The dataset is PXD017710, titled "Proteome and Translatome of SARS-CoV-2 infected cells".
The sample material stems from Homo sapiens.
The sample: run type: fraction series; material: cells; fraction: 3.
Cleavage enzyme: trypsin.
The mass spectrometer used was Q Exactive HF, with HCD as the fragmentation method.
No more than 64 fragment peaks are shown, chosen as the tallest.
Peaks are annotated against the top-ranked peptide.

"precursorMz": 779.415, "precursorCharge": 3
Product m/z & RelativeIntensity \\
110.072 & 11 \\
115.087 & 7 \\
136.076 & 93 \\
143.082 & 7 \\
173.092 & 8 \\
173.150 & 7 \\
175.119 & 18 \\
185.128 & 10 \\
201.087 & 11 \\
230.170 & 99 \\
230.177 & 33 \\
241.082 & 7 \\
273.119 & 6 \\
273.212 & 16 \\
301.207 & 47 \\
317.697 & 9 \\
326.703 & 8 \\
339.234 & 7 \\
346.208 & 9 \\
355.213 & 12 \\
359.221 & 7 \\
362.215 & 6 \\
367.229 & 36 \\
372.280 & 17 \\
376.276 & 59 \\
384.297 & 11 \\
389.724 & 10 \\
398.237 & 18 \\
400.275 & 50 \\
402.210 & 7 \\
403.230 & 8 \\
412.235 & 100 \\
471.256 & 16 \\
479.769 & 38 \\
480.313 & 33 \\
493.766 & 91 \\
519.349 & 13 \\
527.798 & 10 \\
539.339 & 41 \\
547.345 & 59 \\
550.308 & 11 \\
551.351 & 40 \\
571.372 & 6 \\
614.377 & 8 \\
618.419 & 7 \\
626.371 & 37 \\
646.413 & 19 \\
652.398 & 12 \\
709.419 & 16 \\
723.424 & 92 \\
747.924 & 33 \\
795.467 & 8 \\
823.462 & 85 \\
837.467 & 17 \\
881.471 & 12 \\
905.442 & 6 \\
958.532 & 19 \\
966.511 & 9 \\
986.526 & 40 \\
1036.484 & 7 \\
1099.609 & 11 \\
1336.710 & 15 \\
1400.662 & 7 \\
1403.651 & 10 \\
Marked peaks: {"imm. H": 110.072, "internal AA-CO": 115.087, "imm. Y": 136.076, "internal AA": 143.082, "internal AT": 173.092, "internal LA": 185.128, "internal AE": 201.087, "cleaved tag": 230.170, "internal TGN": 273.119, "b4-H2O 2+": 317.697, "b4 2+": 326.703, "a1": 339.234, "b5-H2O 2+": 346.208, "b5 2+": 355.213, "y4 2+": 362.215, "b1": 367.229, "y1": 376.276, "b6-H2O 2+": 403.230, "b6 2+": 412.235, "b2": 480.313, "b7 2+": 493.766, "y2": 539.339, "b8 2+": 550.308, "b3": 551.351, "y3": 626.371, "b4": 652.398, "b5": 709.419, "y4": 723.424, "a6": 795.467, "b6": 823.462, "y5": 837.467, "a7": 958.532, "y6": 966.511, "b7": 986.526, "b8": 1099.609}
Best hit: [+229.1629]-HLATGNYLAAEENPSYK[+229.1629] (confidence 99%)
PTMs: a TMT 6/10/11-plex tag on the N-terminus and a TMT 6/10/11-plex tag on K17 | Elemental formula: C99[13C]8H164N24[15N]2O32 | Monoisotopic mass: 2335.2214 Da | Bonds covered: 14 of 16 | Stretches of unproven order: A9-E11